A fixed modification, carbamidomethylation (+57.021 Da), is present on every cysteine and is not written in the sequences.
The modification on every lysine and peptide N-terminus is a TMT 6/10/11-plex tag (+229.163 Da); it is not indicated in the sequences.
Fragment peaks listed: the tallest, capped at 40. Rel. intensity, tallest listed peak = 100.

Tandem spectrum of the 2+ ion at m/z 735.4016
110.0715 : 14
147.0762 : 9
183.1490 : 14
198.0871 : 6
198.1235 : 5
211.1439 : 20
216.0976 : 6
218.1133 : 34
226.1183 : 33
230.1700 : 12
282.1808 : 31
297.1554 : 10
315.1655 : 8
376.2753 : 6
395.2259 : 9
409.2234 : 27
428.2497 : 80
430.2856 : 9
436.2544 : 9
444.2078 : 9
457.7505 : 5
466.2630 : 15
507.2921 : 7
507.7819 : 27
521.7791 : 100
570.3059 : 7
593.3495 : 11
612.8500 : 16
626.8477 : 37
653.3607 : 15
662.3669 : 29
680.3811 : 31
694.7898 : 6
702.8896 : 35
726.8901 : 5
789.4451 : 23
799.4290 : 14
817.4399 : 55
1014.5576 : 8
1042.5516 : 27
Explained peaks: 147.0762 [y_1 +Q]; 218.1133 [y_2 +A]; 428.2497 [y_4 +PL]; 653.3607 [y_6 +PQ]; 430.2856 [b_2 +TV]; 593.3495 [b_3 +Y]; 680.3811 [b_4 +S]; 817.4399 [b_5 +H]; 409.2234 [b_5^2]; 457.7505 [b_6^2 +P]; 1042.5516 [b_7 +Q]; 521.7791 [b_7^2]; 570.3059 [b_8^2 +P]; 626.8477 [b_9^2 +L]; 662.3669 [b_10^2 +A]; 799.4290 [b_5-H2O]; 789.4451 [a_5]; 1014.5576 [a_7]; 726.8901 [p-NH3^2]; 183.1490 [int PL-CO]; 198.1235 [int PQ-CO]; 211.1439 [int PL]; 226.1183 [int PQ]; 282.1808 [int PLA]; 436.2544 [int PQPL]; 507.2921 [int PQPLA]; 110.0715 [immonium H]; 230.1700 [tag ion]
Possible sequences:
* TVYSHPQPLAQ: confident
Formula: C64[13C]4H105N16[15N]O19; Precursor error: +0.6 ppm; Order not shown by the fragments: T1-V2

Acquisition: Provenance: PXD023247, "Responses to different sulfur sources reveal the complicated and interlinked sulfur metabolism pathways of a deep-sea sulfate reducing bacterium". The sample is from Oceanidesulfovibrio marinus. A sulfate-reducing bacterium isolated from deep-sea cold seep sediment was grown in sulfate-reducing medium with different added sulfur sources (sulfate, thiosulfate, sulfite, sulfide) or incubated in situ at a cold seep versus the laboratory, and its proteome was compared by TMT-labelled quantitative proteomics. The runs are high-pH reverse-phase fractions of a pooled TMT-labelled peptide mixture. Sample details: run type: fraction series; strain: CS1; material: cells. Protease: trypsin. The peptide ions were fragmented by HCD; the mass spectrometer was Q Exactive Plus.